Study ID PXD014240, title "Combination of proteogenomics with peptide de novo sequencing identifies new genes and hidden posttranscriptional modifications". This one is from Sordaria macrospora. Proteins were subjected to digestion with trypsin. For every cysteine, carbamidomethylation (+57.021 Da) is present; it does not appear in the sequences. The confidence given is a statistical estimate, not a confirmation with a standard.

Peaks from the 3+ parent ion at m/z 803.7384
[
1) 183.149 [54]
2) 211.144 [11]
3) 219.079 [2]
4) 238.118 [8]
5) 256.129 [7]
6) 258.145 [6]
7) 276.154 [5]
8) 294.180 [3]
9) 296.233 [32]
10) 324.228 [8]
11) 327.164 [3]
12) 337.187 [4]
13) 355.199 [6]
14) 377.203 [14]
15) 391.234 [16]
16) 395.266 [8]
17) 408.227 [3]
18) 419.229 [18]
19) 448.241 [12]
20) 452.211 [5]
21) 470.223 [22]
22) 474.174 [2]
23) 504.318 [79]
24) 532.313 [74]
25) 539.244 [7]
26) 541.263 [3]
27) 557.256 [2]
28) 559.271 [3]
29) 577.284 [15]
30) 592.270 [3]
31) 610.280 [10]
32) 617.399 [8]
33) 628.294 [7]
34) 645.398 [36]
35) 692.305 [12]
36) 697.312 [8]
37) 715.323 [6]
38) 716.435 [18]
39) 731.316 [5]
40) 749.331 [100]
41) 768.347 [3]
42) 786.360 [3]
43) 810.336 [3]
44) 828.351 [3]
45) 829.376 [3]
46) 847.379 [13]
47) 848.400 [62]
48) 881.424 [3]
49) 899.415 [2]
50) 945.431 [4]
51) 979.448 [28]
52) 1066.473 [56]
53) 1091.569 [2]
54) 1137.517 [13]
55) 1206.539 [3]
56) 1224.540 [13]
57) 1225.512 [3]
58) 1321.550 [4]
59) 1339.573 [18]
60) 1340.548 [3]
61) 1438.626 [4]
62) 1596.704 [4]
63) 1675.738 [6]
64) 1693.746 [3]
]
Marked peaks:
276.15  y2 +EK
377.20  y3 +T
448.24  y4 +A
577.28  y5 +E
692.31  y6 +D
749.33  y7 +G
848.40  y8 +V
979.45  y9 +M
1066.47  y10 +S
1137.52  y11 +A
1224.54  y12 +S
1339.57  y13 +D
1438.63  y14 +V
1596.70  y16 +GT
1693.75  y17 +P
847.38  y17^2+
419.23  b4
532.31  b5 +I
645.40  b6 +I
716.44  b7 +A
258.15  y2-H2O
559.27  y5-H2O
731.32  y7-H2O
1206.54  y12-H2O
1321.55  y13-H2O
1675.74  y17-H2O
294.18  a3
391.23  a4
504.32  a5
617.40  a6
183.15  int. PL-CO
211.14  int. PL
219.08  int. SM
238.12  int. PGT-H2O
256.13  int. PGT
324.23  int. LPI
327.16  int. APGT
355.20  int. PGTV
395.27  int. PIIA
470.22  int. PGTVD
557.26  int. PGTVDS
Candidate: (pyro)-QPLPIIAPGTVDSASMVGDEATEK, 0.90
Elemental formula: C104H169N25O38S | Calculated monoisotopic mass: 2408.1781 Da | Error: +6.3 ppm | Explained intensity: 87% | Species: Sordaria macrospora